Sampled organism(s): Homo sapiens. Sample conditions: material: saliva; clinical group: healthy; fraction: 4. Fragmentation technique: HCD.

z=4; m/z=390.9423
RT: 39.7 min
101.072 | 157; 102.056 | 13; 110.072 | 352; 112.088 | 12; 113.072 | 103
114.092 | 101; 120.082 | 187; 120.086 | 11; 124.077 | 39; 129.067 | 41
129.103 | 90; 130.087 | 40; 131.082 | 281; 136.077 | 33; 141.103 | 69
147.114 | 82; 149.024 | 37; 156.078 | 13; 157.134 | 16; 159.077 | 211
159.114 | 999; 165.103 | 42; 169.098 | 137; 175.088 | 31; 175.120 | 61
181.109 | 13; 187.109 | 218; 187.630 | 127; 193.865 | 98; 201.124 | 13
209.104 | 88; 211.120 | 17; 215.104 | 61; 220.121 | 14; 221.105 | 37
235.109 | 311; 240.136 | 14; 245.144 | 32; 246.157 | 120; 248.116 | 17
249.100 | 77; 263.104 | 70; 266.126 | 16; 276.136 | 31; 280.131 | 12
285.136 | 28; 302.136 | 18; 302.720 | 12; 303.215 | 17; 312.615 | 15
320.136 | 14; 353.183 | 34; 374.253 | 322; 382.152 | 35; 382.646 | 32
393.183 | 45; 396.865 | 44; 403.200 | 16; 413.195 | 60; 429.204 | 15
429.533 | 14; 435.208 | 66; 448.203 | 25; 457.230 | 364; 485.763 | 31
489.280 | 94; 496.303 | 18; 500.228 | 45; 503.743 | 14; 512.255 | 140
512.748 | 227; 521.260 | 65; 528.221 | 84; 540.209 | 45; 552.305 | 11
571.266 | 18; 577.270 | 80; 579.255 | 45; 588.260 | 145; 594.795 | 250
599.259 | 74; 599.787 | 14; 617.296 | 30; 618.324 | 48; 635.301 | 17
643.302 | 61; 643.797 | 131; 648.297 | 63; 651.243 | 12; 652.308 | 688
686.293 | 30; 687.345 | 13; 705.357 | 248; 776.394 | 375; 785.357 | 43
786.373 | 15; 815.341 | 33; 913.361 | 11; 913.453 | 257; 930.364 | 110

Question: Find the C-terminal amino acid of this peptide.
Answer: Lysine (K).

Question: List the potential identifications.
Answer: ASVDFQHASEDARK
Estimated probability: 99%

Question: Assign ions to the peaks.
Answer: y1 = 147.11, y2 = 303.22, y3 = 374.25, y3^2 = 187.63, y4 = 489.28, y4^2 = 245.14, y5 = 618.32, y6 = 705.36, y6^2 = 353.18, y7 = 776.39, y8 = 913.45, y8^2 = 457.23, y9^2 = 521.26, y10^2 = 594.80, y10^3 = 396.87, y11^2 = 652.31, y11^3 = 435.21, b2 = 159.08, b6 = 648.30, b7 = 785.36, b7^2 = 393.18, y1-18 = 129.10, y1-17 = 130.09, y6-18 = 687.35, y9-18^2 = 512.26, y9-17^2 = 512.75, y11-18^2 = 643.30, y11-17^2 = 643.80, b3-18 = 240.14, a2 = 131.08, internal SV-28 = 159.11, internal SV-18 = 169.10, internal HA-28 = 181.11, internal SV = 187.11, internal HA = 209.10, internal VD = 215.10, internal DF-28 = 235.11, internal DF = 263.10, internal QH = 266.13, internal FQ = 276.14, internal SVD = 302.14, internal FQH = 413.20, internal DFQH = 528.22, imm Q = 101.07, imm E = 102.06, imm H = 110.07, imm R-17 = 112.09, imm F = 120.08

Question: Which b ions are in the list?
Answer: b2, b6 and b7.

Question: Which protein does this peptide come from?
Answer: Leukocyte elastase inhibitor (SERPINB1, P30740), residues 117 to 130.

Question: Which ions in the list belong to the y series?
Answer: y1, y2, y3, y4, y5, y6, y7, y8, y9, y10 and y11.